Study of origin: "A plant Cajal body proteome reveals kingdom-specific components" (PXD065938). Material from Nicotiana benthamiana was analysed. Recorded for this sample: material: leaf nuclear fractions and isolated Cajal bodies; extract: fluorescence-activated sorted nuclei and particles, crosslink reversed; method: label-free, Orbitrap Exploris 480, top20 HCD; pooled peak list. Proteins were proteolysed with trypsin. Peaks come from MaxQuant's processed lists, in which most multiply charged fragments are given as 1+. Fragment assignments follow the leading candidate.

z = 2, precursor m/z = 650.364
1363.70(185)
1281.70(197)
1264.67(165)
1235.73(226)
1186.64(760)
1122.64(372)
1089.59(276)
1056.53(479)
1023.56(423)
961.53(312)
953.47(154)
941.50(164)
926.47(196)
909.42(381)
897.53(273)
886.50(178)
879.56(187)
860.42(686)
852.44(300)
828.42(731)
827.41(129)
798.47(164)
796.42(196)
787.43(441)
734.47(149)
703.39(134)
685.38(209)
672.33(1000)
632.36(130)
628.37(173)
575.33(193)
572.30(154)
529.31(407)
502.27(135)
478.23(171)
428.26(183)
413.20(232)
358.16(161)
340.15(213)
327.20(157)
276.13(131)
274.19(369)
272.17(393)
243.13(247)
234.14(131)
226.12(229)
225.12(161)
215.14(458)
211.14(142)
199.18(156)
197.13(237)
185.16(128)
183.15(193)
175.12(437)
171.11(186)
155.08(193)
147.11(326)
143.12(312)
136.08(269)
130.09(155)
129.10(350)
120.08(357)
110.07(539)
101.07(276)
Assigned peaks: y1 at 175.12, y4 at 572.30, y5 at 685.38, y6 at 798.47, y7 at 961.53, y8 at 1089.59, y9 at 1186.64, b2 at 211.14, b4 at 502.27, y6-CH4SO at 734.47, y7-CH4SO at 897.53, y9-CH4SO at 1122.64, a2 at 183.15, immonium Q at 101.07, immonium H at 110.07, immonium Y at 136.08
ID: LPQYLILHM[+15.9949]R
Estimated probability: 99%
Runners-up: none
Mods: oxidation on M9
Chemical formula: C60H98N16O14S
Calculated mass: 1298.7169 Da
Intensity explained: 26%